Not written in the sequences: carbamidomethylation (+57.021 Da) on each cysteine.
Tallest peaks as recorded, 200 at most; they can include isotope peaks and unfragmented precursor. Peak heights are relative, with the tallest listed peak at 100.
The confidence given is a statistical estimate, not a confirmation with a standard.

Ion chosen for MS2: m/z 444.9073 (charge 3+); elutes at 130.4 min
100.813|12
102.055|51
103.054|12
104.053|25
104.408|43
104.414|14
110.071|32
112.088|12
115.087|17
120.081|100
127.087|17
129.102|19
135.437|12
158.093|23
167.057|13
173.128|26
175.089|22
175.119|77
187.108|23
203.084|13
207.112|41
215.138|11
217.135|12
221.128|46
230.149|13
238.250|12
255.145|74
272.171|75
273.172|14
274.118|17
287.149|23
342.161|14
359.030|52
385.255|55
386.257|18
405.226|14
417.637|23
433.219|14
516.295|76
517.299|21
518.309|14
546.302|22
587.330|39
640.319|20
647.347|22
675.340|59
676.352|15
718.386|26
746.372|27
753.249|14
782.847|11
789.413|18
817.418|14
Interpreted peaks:
m/z 175.119: y1
m/z 272.171: y2
m/z 385.255: y3
m/z 516.295: y4
m/z 587.330: y5
m/z 433.219: b3
m/z 546.302: b4
m/z 675.340: b5
m/z 746.372: b6
m/z 817.418: b7
m/z 158.093: y1-NH3
m/z 255.145: y2-NH3
m/z 287.149: b2-NH3
m/z 405.226: a3
m/z 518.309: a4
m/z 647.347: a5
m/z 718.386: a6
m/z 175.089: internal-AM-CO
m/z 203.084: internal-AM
m/z 102.055: imm(E)
m/z 104.053: imm(M)
m/z 112.088: imm(R-NH3)
m/z 120.081: imm(F)
m/z 273.172: y2 13C
m/z 386.257: y3 13C
m/z 517.299: y4 13C
Suggested sequence: FRELEAAMLPR (confidence 0.99)
Mods: none; Molecular formula: C59H97N17O16S; Monoisotopic mass: 1331.7020 Da; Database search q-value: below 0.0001; From protein: Lipoprotein, YaeC family (L490_4343, A0ABR4RLN1); Residues: 170-180; Stretches of unproven order: F1-E3

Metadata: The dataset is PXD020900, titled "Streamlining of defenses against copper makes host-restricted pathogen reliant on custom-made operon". organism=Bordetella bronchiseptica. The sample: material: cells; medium: Stainer-Scholte medium. Cleavage enzyme: trypsin. The instrument used was Q Exactive.